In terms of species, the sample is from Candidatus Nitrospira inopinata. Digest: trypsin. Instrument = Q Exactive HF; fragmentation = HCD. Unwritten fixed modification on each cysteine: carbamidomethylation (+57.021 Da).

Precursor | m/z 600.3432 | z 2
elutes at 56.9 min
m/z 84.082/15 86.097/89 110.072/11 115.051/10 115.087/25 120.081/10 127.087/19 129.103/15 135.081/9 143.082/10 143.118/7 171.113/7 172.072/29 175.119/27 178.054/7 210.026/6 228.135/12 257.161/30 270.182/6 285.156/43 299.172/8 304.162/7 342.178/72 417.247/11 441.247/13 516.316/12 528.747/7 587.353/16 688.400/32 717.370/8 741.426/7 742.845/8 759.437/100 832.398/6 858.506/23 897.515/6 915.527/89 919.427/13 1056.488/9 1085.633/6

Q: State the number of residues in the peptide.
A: 12 residues long.

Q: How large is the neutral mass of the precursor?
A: From (m/z − 1.00728) × 2 we get 1198.672 Da.

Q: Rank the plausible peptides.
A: [+43.0058]-AGLGVATAVLER 0.90

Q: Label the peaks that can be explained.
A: 86.10 [Imm-L/I]; 115.05 [b1]; 143.12 [internal-GL-CO]; 171.11 [internal-GL]; 172.07 [b2]; 175.12 [y1]; 228.14 [internal-GLG]; 257.16 [a3]; 270.18 [internal-LGV]; 285.16 [b3]; 304.16 [y2]; 342.18 [b4]; 417.25 [y3]; 441.25 [b5]; 516.32 [y4]; 587.35 [y5]; 688.40 [y6]; 741.43 [y7-H2O]; 759.44 [y7]; 858.51 [y8]; 897.52 [y9-H2O]; 915.53 [y9]; 1085.63 [y11]

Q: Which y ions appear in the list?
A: y1, y2, y3, y4, y5, y6, y7, y8, y9 and y11.